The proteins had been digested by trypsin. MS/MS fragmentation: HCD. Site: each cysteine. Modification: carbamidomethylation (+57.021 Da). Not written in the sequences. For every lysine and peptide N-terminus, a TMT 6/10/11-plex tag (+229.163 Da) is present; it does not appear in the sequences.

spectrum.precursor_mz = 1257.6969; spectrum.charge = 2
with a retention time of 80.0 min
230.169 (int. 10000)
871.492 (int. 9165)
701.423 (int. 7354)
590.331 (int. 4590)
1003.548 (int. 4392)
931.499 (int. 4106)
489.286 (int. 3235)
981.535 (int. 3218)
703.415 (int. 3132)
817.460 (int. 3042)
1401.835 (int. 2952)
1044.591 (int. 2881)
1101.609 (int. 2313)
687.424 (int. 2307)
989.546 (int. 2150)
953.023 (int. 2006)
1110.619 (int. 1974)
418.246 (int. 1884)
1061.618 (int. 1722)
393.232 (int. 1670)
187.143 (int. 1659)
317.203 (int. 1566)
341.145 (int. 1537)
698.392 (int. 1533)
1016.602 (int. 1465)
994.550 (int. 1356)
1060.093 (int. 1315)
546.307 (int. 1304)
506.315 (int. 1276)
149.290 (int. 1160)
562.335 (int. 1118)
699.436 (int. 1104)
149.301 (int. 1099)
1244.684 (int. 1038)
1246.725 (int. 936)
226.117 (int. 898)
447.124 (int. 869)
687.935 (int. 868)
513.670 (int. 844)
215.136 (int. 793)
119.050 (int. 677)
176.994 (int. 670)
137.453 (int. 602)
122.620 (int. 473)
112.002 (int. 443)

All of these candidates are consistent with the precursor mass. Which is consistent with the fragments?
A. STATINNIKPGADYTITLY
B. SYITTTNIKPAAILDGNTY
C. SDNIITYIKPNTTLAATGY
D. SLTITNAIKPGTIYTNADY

A

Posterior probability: 0.99
Annotated peaks: 187.143 int(TI-CO); 215.136 int(TI); 226.117 int(PGA); 230.169 whole tag; 317.203 b1; 341.145 int(PGAD); 418.246 b2; 489.286 b3; 562.335 a4; 590.331 b4; 699.436 int(NNIK); 701.423 b9(2+); 703.415 b5; 817.460 b6; 871.492 b13(2+); 931.499 b7; 953.023 b14(2+); 994.550 b15-H2O(2+); 1003.548 b15(2+); 1044.591 b8; 1060.093 b16(2+); 1101.609 b17-H2O(2+); 1110.619 b17(2+); 1401.835 b9